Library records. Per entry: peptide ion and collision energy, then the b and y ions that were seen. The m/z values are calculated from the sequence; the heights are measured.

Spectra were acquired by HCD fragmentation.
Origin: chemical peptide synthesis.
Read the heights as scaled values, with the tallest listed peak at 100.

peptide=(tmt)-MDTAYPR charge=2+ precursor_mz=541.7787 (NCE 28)
	175.119: 23 <y1>
	272.172: 19 <y2>
	361.211: 12 <b1>
	435.235: 5 <y3>
	476.238: 100 <b2>
	506.272: 4 <y4>
	577.285: 8 <b3>
	607.320: 97 <y5>
	648.322: 48 <b4>
	722.347: 13 <y6>
	811.386: 72 <b5>
	908.439: 6 <b6>

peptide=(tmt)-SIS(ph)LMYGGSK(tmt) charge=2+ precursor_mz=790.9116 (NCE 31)
	317.202: 100 <b1>
	376.276: 61 <y1>
	430.286: 50 <b2>
	463.308: 20 <y2>
	520.329: 31 <y3>
	577.351: 86 <y4>
	740.414: 86 <y5>
	841.409: 6 <b5>
	871.455: 44 <y6>
	984.539: 24 <y7>

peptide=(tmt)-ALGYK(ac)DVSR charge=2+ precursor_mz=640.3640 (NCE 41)
	175.119: 84 <y1>
	262.151: 19 <y2>
	301.207: 75 <b1>
	361.219: 100 <y3>
	414.291: 26 <b2>
	471.313: 31 <b3>
	476.246: 8 <y4>
	634.376: 16 <b4>
	646.352: 3 <y5>
	804.482: 4 <b5>
	809.415: 2 <y6>
	866.437: 5 <y7>
	919.509: 12 <b6>
	979.521: 2 <y8>

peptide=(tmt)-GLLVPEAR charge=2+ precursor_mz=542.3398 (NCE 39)
	175.119: 37 <y1>
	246.156: 100 <y2>
	287.192: 11 <b1>
	400.276: 23 <b2>
	472.251: 12 <y4>
	513.360: 53 <b3>
	571.320: 4 <y5>
	612.428: 51 <b4>
	684.404: 5 <y6>
	797.488: 2 <y7>
	838.524: 13 <b6>
	909.561: 2 <b7>

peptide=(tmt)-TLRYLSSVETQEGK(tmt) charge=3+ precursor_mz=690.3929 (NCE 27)
	300.705: 1 <b3(2+)>
	345.703: 1 <y4(2+)>
	376.276: 1 <y1>
	396.227: 1 <y5(2+)>
	433.297: 2 <y2>
	482.295: 1 <b6(2+)>
	525.811: 1 <b7(2+)>
	562.340: 2 <y3>
	575.345: 1 <b8(2+)>
	639.866: 2 <b9(2+)>
	690.390: 100 <b10(2+)>
	754.420: 1 <b11(2+)>
	791.446: 1 <y5>
	818.941: 1 <b12(2+)>
	847.452: 1 <b13(2+)>
	920.489: 1 <y6>
	1278.725: 1 <b9>

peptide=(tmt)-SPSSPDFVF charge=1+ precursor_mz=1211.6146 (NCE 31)
	317.202: 43 <b1>
	414.255: 1 <b2>
	501.287: 20 <b3>
	588.319: 55 <b4>
	624.303: 9 <y5>
	711.335: 2 <y6>
	800.399: 100 <b6>
	895.420: 17 <y8>
	947.467: 46 <b7>
	1046.536: 33 <b8>

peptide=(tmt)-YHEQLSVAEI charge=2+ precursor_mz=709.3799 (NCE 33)
	132.102: 4 <y1>
	261.145: 4 <y2>
	332.182: 4 <y3>
	393.234: 4 <b1>
	450.742: 75 <b5(2+)>
	494.258: 100 <b6(2+)>
	530.292: 23 <b2>
	543.793: 17 <b7(2+)>
	579.311: 33 <b8(2+)>
	643.833: 12 <b9(2+)>
	659.335: 19 <b3>
	787.394: 19 <b4>
	900.478: 15 <b5>
	987.510: 13 <b6>
	1086.578: 8 <b7>
	1157.615: 8 <b8>
	1286.658: 2 <b9>

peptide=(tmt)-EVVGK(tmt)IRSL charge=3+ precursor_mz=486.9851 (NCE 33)
	486.318: 100 <b5(2+)>
	542.860: 33 <b6(2+)>
	550.871: 33 <y8(2+)>

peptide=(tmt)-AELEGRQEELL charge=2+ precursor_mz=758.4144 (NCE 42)
	132.102: 17 <y1>
	245.186: 11 <y2>
	301.207: 51 <b1>
	430.250: 100 <b2>
	443.253: 34 <b6(2+)>
	543.334: 58 <b3>
	571.804: 28 <b8(2+)>
	636.325: 48 <b9(2+)>
	672.377: 73 <b4>
	692.867: 9 <b10(2+)>
	729.398: 31 <b5>
	787.431: 5 <y6>
	844.452: 44 <y7>
	885.499: 10 <b6>
	973.495: 17 <y8>
	1086.579: 25 <y9>
	1215.622: 12 <y10>

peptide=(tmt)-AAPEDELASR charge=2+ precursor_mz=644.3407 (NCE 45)
	175.119: 74 <y1>
	262.151: 15 <y2>
	301.207: 100 <b1>
	333.188: 14 <y3>
	372.244: 80 <b2>
	446.272: 34 <y4>
	469.297: 2 <b3>
	575.315: 60 <y5>
	598.340: 15 <b4>
	690.342: 14 <y6>
	713.367: 57 <b5>
	819.384: 3 <y7>
	842.409: 36 <b6>
	916.437: 14 <y8>
	955.493: 5 <b7>
	987.474: 7 <y9>

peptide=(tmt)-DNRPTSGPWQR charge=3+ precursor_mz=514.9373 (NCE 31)
	175.119: 27 <y1>
	308.174: 36 <b3(2+)>
	345.197: 55 <b1>
	479.251: 18 <b7(2+)>
	599.807: 100 <y10(2+)>
	620.817: 27 <b9(2+)>
	643.331: 9 <y5>
	684.847: 27 <b10(2+)>
	730.363: 9 <y6>
	928.464: 27 <y8>

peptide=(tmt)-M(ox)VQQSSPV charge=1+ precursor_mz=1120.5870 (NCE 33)
	215.139: 28 <y2>
	302.171: 6 <y3>
	377.206: 78 <b1>
	476.274: 55 <b2>
	517.262: 5 <y5>
	604.333: 70 <b3>
	645.320: 4 <y6>
	732.391: 71 <b4>
	744.389: 3 <y7>
	819.423: 66 <b5>
	906.455: 100 <b6>

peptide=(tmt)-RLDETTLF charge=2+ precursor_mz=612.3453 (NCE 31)
	166.086: 35 <y1>
	279.170: 23 <y2>
	372.216: 22 <b4(2+)>
	386.271: 6 <b1>
	422.740: 22 <b5(2+)>
	473.264: 100 <b6(2+)>
	499.355: 3 <b2>
	529.806: 94 <b7(2+)>
	614.382: 22 <b3>
	743.425: 8 <b4>
	844.473: 13 <b5>
	945.520: 58 <b6>
	1058.604: 19 <b7>